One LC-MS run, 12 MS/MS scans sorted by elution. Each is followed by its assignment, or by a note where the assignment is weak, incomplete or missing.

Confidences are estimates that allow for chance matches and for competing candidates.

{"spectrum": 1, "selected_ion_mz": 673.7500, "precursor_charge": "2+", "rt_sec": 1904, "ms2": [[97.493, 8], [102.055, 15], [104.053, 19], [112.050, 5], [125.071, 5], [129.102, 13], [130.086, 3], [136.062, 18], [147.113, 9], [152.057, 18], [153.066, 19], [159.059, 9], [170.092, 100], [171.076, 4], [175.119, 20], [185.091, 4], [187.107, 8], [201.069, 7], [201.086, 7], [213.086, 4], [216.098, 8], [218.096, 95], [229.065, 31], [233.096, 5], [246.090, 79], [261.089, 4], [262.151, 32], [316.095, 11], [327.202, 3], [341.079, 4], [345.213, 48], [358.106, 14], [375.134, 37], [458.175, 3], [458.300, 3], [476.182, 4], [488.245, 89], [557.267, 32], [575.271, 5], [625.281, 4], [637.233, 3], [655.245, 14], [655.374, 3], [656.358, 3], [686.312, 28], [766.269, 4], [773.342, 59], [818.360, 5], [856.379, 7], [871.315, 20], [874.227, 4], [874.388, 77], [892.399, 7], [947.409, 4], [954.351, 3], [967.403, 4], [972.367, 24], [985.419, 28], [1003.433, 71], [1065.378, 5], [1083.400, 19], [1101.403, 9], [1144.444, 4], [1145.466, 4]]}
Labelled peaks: [(175.119, "y1 +R"), (262.151, "y2 +S"), (488.245, "y4 +PE"), (655.245, "y5 +S[Phospho]"), (871.315, "y7 +SE"), (972.367, "y8 +T"), (1101.403, "y9 +E"), (246.090, "b2 +NM"), (375.134, "b3 +E"), (476.182, "b4 +T"), (557.267, "y5-H3PO4"), (637.233, "y5-H2O"), (686.312, "y6-H3PO4"), (766.269, "y6-H2O"), (773.342, "y7-H3PO4"), (874.388, "y8-H3PO4"), (954.351, "y8-H2O"), (1003.433, "y9-H3PO4"), (1083.400, "y9-H2O"), (229.065, "b2-NH3"), (358.106, "b3-NH3"), (458.175, "b4-H2O"), (218.096, "a2"), (233.096, "int(ME-CO)"), (261.089, "int(ME)"), (102.055, "immonium E"), (104.053, "immonium M")]
Rank 1: NMETSES[Phospho]PESR
Chance of being right: 99%
Competing matches: none

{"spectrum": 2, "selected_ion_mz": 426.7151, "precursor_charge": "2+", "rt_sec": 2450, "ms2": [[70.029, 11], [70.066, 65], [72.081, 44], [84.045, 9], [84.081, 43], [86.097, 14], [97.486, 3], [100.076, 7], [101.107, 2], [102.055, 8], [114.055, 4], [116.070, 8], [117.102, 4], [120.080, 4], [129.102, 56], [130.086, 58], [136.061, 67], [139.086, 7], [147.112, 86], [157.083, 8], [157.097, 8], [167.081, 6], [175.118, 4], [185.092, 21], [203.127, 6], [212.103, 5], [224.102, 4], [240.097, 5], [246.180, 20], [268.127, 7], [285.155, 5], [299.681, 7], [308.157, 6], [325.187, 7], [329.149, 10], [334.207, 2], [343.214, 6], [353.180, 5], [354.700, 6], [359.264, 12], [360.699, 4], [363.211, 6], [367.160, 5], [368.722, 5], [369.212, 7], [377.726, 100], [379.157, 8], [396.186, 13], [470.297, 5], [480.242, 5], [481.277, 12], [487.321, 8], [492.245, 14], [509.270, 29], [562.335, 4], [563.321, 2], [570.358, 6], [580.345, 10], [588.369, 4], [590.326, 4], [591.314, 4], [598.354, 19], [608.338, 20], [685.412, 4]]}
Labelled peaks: [(147.112, "y1 +K"), (246.180, "y2 +V"), (359.264, "y3 +I"), (487.321, "y4 +Q"), (588.369, "y5 +T"), (343.214, "y6 2+ +P"), (129.102, "y1-H2O"), (130.086, "y1-NH3"), (470.297, "y4-NH3"), (570.358, "y5-H2O"), (334.207, "y6-H2O 2+"), (167.081, "b2-H3PO4"), (268.127, "b3-H3PO4"), (396.186, "b4-H3PO4"), (509.270, "b5-H3PO4"), (608.338, "b6-H3PO4"), (377.726, "precursor-H3PO4 2+"), (70.066, "immonium P"), (72.081, "immonium V"), (84.045, "immonium Q-NH3"), (84.081, "immonium K-NH3"), (86.097, "immonium L/I"), (101.107, "immonium K")]
Rank 1: S[Phospho]PTQIVK
Chance of being right: 99%
Competing matches: none

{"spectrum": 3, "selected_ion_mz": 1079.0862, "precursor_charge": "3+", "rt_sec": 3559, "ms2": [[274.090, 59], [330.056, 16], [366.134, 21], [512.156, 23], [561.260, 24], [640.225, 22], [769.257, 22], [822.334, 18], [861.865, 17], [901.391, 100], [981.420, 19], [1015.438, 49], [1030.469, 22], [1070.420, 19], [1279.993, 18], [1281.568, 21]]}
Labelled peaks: [(561.260, "y4"), (901.391, "y7 +PQD"), (1015.438, "y8 +N"), (861.865, "y14 2+")]
Rank 1: ESES[Phospho]DQEQEEEIDM[Oxidation]TSEKNPQDEQER
Chance of being right: 30%
Competing matches: ES[Phospho]ESDQEQEEEIDM[Oxidation]TSEKNPQDEQER, probability 25%
Same sequence; the site is what is uncertain.

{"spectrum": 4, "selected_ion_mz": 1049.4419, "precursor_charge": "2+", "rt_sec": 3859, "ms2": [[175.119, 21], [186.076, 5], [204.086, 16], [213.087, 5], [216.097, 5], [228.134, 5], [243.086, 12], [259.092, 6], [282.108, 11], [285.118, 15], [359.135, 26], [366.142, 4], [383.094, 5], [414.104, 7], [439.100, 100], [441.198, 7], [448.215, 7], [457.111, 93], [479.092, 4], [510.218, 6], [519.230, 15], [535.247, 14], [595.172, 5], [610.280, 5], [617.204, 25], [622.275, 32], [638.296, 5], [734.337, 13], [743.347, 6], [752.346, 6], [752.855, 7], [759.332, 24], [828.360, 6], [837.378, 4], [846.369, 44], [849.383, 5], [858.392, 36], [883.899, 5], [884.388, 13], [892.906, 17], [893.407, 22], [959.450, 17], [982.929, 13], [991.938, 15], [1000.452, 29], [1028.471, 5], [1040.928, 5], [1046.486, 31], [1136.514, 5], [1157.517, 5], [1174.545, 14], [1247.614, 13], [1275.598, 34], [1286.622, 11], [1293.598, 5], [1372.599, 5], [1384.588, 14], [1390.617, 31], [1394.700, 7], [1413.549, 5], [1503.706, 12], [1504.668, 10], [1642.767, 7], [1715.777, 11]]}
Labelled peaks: [(175.119, "y1 +R"), (448.215, "y4 +GTD"), (535.247, "y5 +S"), (622.275, "y6 +S"), (759.332, "y7 +H"), (846.369, "y8 +S"), (959.450, "y9 +L"), (1046.486, "y10 +S"), (1174.545, "y11 +Q"), (1275.598, "y12 +T"), (638.296, "y12 2+"), (1390.617, "y13 +D"), (1503.706, "y14 +L"), (752.346, "y14 2+"), (1715.777, "y16 +PD"), (858.392, "y16 2+"), (216.097, "b2 +TN"), (383.094, "b3 +S[Phospho]"), (595.172, "b5 +PD"), (828.360, "y8-H2O"), (1028.471, "y10-H2O"), (1157.517, "y11-NH3"), (1372.599, "y13-H2O"), (743.347, "y14-H2O 2+"), (849.383, "y16-H2O 2+"), (892.906, "y17-H3PO4 2+"), (285.118, "b3-H3PO4"), (610.280, "b6-H3PO4"), (1000.452, "precursor-H3PO4 2+"), (1040.928, "precursor-NH3 2+"), (213.087, "int(PD)"), (441.198, "int(PDLD)"), (752.855, "y14 2+ 13C"), (893.407, "y17-H3PO4 2+ 13C")]
Rank 1: TNS[Phospho]PDLDTQSLSHSSGTDR
Chance of being right: 99%
Competing matches: none

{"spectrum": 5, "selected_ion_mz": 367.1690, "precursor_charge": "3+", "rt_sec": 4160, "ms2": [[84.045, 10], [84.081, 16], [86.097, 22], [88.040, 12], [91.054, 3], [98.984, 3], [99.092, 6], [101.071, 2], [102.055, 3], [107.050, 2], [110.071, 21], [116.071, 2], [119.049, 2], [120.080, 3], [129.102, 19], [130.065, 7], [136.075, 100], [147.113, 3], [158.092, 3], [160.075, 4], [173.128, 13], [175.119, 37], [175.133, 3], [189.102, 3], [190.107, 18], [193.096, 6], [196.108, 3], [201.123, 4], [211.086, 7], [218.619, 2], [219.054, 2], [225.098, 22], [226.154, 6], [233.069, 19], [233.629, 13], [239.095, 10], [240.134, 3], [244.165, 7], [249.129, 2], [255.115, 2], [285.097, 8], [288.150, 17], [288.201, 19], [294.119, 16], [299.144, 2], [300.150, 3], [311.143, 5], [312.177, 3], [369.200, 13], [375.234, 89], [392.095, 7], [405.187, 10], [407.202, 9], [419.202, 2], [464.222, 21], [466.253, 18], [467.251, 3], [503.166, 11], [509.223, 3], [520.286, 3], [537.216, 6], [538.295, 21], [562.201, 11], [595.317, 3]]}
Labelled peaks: [(175.119, "y1 +R"), (288.201, "y2 +I"), (375.234, "y3 +S"), (538.295, "y4 +Y"), (595.317, "y5 +G"), (225.098, "b2 +SH"), (392.095, "b3 +S[Phospho]"), (562.201, "b5 +IG"), (158.092, "y1-NH3"), (520.286, "y4-H2O"), (294.119, "b3-H3PO4"), (407.202, "b4-H3PO4"), (464.222, "b5-H3PO4"), (173.128, "int(SI-CO)"), (201.123, "int(SI)"), (86.097, "immonium L/I"), (110.071, "immonium H"), (136.075, "immonium Y")]
Rank 1: SHS[Phospho]IGYSIR
Chance of being right: 95%
Competing matches: none

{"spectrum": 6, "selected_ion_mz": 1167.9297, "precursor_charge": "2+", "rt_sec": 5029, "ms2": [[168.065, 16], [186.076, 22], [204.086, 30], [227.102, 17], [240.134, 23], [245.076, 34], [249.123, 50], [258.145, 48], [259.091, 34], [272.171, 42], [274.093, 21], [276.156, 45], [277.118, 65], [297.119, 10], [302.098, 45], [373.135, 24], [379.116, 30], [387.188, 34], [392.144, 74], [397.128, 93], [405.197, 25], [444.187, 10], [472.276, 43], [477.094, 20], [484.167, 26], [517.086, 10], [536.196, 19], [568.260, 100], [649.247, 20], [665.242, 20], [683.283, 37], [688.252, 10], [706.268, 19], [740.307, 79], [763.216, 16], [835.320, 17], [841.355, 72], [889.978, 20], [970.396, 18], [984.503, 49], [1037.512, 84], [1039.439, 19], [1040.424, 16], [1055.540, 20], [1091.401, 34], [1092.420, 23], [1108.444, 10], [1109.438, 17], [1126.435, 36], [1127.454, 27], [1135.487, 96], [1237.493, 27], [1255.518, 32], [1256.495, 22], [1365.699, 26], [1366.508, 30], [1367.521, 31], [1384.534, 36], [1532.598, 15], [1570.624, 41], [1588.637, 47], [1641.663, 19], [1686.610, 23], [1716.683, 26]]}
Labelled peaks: [(276.156, "y2 +EK"), (405.197, "y3 +E"), (568.260, "y4 +Y"), (683.283, "y5 +D"), (740.307, "y6 +G"), (841.355, "y7 +T"), (970.396, "y8 +E"), (1686.610, "y14"), (277.118, "b2 +FE"), (392.144, "b3 +D"), (649.247, "b6 +EGA"), (706.268, "b7 +G"), (258.145, "y2-H2O"), (387.188, "y3-H2O"), (1384.534, "y12-H3PO4"), (1588.637, "y14-H3PO4"), (1716.683, "y16-H3PO4"), (688.252, "b7-H2O"), (835.320, "b8-H2O"), (249.123, "a2"), (245.076, "int(ED)"), (259.091, "int(EE)"), (302.098, "int(DEG)"), (373.135, "int(DEGA)")]
Rank 1: FEDEGAGFEES[Phospho]SETGDYEEK
Chance of being right: 55%
Competing matches: FEDEGAGFEESS[Phospho]ETGDYEEK, probability 45%
Same sequence; the site is what is uncertain.

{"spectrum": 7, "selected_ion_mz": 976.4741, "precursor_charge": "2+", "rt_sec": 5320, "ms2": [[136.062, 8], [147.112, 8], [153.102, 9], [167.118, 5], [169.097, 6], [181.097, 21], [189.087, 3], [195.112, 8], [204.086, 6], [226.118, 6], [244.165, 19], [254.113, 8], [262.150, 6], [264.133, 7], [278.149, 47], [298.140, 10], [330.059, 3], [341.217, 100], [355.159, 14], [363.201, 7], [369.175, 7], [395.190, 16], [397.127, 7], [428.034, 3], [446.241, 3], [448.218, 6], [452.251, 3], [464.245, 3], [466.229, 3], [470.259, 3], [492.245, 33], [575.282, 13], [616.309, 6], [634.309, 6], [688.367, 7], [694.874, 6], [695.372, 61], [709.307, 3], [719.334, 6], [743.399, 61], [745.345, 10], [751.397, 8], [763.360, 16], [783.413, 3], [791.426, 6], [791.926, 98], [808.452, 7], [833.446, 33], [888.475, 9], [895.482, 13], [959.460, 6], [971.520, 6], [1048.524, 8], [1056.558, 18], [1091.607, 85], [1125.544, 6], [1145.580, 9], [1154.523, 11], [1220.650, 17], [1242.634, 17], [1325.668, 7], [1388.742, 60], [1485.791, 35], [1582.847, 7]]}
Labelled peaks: [(147.112, "y1 +K"), (244.165, "y2 +P"), (341.217, "y3 +P"), (470.259, "y4 +E"), (695.372, "y6 +PQ"), (808.452, "y7 +L"), (895.482, "y8 +S"), (1091.607, "y10 +PV"), (1220.650, "y11 +E"), (1388.742, "y13 +PA"), (694.874, "y13 2+"), (1485.791, "y14 +P"), (743.399, "y14 2+"), (1582.847, "y15 +P"), (791.926, "y15 2+"), (189.087, "b2 +ST"), (452.251, "y4-H2O"), (791.426, "y7-NH3"), (783.413, "y15-NH3 2+"), (833.446, "y16-H3PO4 2+"), (369.175, "b4-H3PO4"), (466.229, "b5-H3PO4"), (763.360, "b8-H3PO4"), (167.118, "int(PP-CO)"), (169.097, "int(PA)"), (195.112, "int(PP)"), (226.118, "int(PQ)"), (298.140, "int(PAE)"), (355.159, "int(PQE)"), (363.201, "int(PPPA)"), (395.190, "int(PPAE)"), (492.245, "int(PPPAE)")]
Rank 1: STT[Phospho]PPPAEPVSLPQEPPK
Chance of being right: 95%
Competing matches: none

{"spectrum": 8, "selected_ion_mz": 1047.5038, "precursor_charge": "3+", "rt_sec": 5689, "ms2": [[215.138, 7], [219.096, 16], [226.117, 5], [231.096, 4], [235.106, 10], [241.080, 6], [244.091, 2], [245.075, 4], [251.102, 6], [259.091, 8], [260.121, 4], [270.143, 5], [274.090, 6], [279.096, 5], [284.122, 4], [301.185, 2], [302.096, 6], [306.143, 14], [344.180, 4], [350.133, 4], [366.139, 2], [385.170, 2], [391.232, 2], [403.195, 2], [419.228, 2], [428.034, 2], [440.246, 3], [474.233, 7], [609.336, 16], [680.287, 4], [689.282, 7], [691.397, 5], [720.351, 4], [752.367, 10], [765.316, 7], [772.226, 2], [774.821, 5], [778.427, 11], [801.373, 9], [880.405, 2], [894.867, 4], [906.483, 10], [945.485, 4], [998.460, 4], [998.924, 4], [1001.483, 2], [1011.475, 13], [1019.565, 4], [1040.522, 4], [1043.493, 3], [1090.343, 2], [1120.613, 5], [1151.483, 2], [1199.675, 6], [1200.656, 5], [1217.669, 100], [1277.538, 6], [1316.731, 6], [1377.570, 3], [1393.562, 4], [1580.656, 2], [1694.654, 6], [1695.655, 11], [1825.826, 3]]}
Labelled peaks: [(691.397, "y7"), (778.427, "y8 +S"), (906.483, "y9 +Q"), (1019.565, "y10 +I"), (1120.613, "y11 +T"), (1217.669, "y12 +P"), (609.336, "y12 2+"), (1316.731, "y13 +V"), (260.121, "b3 +SAT"), (1277.538, "b13"), (301.185, "y3-H2O"), (1011.475, "b11-H3PO4"), (1825.826, "b19-H3PO4"), (215.138, "int(TI)"), (231.096, "int(TE)"), (241.080, "int(EE-H2O)"), (259.091, "int(EE)"), (270.143, "int(ATP)"), (385.170, "int(PATD)"), (440.246, "int(PTIQ)")]
Rank 1: SATPATDGRAT[Phospho]PATEESTVPTIQSSATLATK
Chance of being right: 60%
Competing matches: SATPAT[Phospho]DGRATPATEESTVPTIQSSATLATK, probability 15%; S[Phospho]ATPATDGRATPATEESTVPTIQSSATLATK, probability 5%
Same sequence; the site is what is uncertain.

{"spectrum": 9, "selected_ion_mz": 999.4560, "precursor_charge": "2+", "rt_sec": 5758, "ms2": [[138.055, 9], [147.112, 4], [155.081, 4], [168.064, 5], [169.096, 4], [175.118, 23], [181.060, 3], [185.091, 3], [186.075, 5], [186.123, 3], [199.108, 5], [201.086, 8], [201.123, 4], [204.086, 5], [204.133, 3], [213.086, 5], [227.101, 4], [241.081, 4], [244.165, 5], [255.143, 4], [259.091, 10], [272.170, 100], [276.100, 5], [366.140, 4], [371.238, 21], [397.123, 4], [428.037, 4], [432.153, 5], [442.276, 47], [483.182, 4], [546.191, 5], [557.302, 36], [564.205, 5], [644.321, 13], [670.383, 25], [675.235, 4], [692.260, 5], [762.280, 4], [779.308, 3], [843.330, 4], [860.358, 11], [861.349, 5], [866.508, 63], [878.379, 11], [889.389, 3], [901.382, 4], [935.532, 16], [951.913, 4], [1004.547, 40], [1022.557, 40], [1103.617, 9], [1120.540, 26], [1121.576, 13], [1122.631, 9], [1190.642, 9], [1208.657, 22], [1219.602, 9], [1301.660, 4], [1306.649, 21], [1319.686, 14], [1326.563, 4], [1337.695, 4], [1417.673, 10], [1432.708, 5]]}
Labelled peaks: [(175.118, "y1 +R"), (272.170, "y2 +P"), (371.238, "y3 +V"), (442.276, "y4 +A"), (557.302, "y5 +D"), (670.383, "y6 +L"), (866.508, "y8 +PV"), (1120.540, "y10 +SS[Phospho]"), (1219.602, "y11 +V"), (1306.649, "y12 +S"), (276.100, "b3 +AGM[Oxidation]"), (564.205, "b6 +SSN"), (692.260, "b7 +Q"), (255.143, "y2-NH3"), (935.532, "y9-H3PO4"), (1022.557, "y10-H3PO4"), (1208.657, "y12-H3PO4"), (1417.673, "y13-NH3"), (432.153, "b5-H2O"), (546.191, "b6-H2O"), (675.235, "b7-NH3"), (762.280, "b8-NH3"), (860.358, "b9-H2O"), (861.349, "b9-NH3")]
Rank 1: AGM[Oxidation]SSNQSVSS[Phospho]PVLDAVPR
Chance of being right: 98%
Competing matches: none

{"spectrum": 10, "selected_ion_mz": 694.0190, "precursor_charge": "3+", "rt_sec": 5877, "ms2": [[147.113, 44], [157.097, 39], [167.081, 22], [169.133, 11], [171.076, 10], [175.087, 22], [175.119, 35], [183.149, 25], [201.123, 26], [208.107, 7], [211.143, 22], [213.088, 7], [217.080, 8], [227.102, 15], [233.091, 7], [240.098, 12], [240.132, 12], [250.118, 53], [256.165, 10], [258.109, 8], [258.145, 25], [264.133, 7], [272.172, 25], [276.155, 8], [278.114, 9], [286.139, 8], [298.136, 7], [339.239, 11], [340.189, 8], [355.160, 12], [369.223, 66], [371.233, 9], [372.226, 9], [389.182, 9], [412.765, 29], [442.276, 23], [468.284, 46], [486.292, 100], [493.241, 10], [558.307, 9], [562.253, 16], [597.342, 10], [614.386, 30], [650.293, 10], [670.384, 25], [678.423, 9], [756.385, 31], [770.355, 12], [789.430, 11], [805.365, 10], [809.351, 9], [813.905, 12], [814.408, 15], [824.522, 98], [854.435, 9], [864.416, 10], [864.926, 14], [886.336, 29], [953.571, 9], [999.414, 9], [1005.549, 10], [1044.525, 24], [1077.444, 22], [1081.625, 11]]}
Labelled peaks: [(147.113, "y1 +K"), (276.155, "y2 +E"), (486.292, "y4 +PL"), (614.386, "y5 +K"), (824.522, "y7 +PI"), (412.765, "y7 2+"), (953.571, "y8 +E"), (1081.625, "y9 +Q"), (278.114, "b2 +NY"), (493.241, "b4 +KS"), (886.336, "b7 +S[Phospho]PE"), (999.414, "b8 +I"), (258.145, "y2-H2O"), (371.233, "y3-H2O"), (468.284, "y4-H2O"), (389.182, "b3-NH3"), (250.118, "a2"), (183.149, "int(PI-CO)"), (211.143, "int(PI)"), (227.102, "int(PE)"), (240.098, "int(QE-H2O)"), (258.109, "int(QE)"), (339.239, "int(PIK)"), (340.189, "int(PEI)"), (355.160, "int(QEP)"), (678.423, "int(PIKPLE)")]
Rank 1: NYKSS[Phospho]PEIQEPIKPLEK
Chance of being right: 95%
Competing matches: none

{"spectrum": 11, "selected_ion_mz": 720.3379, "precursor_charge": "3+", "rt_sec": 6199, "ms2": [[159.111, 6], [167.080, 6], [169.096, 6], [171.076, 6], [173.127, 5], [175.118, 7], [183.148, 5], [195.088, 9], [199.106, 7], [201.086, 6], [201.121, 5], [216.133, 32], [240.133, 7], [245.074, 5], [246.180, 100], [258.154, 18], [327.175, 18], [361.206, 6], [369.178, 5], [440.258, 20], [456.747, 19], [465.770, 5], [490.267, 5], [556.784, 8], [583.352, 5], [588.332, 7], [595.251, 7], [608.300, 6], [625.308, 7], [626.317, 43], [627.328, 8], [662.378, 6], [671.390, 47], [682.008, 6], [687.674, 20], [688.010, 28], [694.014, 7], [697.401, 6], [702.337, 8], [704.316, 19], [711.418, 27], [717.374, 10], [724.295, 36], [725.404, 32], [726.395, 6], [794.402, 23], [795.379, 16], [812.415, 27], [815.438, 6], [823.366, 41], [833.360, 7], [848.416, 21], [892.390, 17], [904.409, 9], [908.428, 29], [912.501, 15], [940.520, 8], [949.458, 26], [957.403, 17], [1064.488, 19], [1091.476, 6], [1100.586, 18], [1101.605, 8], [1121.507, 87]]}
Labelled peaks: [(246.180, "y2 +VK"), (361.206, "y3 +D"), (588.332, "y5 +NL"), (717.374, "y6 +E"), (848.416, "y7 +M"), (949.458, "y8 +T"), (1064.488, "y9 +D"), (1121.507, "y10 +G"), (625.308, "y11 2+ +K"), (258.154, "b2 +RT"), (595.251, "b5 +S[Phospho]LG"), (724.295, "b6 +E"), (823.366, "b7 +V"), (327.175, "b3-H3PO4"), (440.258, "b4-H3PO4"), (626.317, "b6-H3PO4"), (812.415, "b8-H3PO4"), (892.390, "b8-H2O"), (940.520, "b9-H3PO4"), (556.784, "b11-H3PO4 2+"), (908.428, "b17-H3PO4 2+"), (687.674, "precursor-H3PO4 3+"), (216.133, "int(SK)"), (688.010, "precursor-H3PO4 3+ 13C")]
Rank 1: RTS[Phospho]LGEVSKGDTMENLDVK
Chance of being right: 95%
Competing matches: none

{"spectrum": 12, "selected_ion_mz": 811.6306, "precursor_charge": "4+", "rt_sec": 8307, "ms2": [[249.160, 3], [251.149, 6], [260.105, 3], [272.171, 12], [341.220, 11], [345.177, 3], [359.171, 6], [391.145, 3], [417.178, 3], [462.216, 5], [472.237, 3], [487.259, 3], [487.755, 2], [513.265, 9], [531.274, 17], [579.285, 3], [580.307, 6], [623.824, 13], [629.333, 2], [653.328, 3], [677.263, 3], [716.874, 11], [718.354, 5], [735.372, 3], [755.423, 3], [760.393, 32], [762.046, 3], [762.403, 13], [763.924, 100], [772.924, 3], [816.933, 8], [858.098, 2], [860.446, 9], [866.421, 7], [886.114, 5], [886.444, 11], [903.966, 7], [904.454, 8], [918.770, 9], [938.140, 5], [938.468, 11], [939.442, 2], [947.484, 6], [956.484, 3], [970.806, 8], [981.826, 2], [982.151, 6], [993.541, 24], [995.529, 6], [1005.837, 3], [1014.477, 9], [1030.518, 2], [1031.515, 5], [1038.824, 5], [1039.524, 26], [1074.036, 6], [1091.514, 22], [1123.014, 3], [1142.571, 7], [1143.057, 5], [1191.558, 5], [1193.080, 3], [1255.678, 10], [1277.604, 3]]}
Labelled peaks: [(487.259, "y10 2+"), (580.307, "y12 2+ +SV"), (623.824, "y13 2+ +S"), (716.874, "y15 2+ +SV"), (760.393, "y16 2+ +S"), (816.933, "y17 2+ +I"), (860.446, "y18 2+ +S"), (903.966, "y19 2+ +S"), (947.484, "y20 2+ +S"), (1039.524, "y22 2+ +PS"), (1123.014, "y23 2+ +S[Phospho]"), (1191.558, "y24 2+ +H"), (918.770, "y28 3+"), (970.806, "y30 3+ +GV"), (1014.477, "y31 3+ +M"), (391.145, "b4"), (956.484, "y10-NH3"), (1142.571, "y12-NH3"), (938.468, "y20-H2O 2+"), (1030.518, "y22-H2O 2+"), (1074.036, "y23-H3PO4 2+"), (1193.080, "y25-H3PO4 2+"), (260.105, "int(AMG)"), (345.177, "int(SSVA)"), (359.171, "int(AMGV)")]
Rank 1: MAMGVSALTHS[Phospho]PSSSSISSVSSVASSVGGRPSR
Chance of being right: 90%
Competing matches: MAMGVSALTHSPS[Phospho]SSSISSVSSVASSVGGRPSR, probability 5%
Same sequence; the site is what is uncertain.

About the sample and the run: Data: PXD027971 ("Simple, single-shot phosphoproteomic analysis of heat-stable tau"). Species listed for the study: Macaca mulatta and Rattus norvegicus. Experimental condition: material: dorsolateral prefrontal cortex; time: 15.5 years of age; age group: young; extract: heat-stable fraction, TiO2 phosphopeptide enrichment. Enzymatic digestion was performed using trypsin. Instrument: Q Exactive.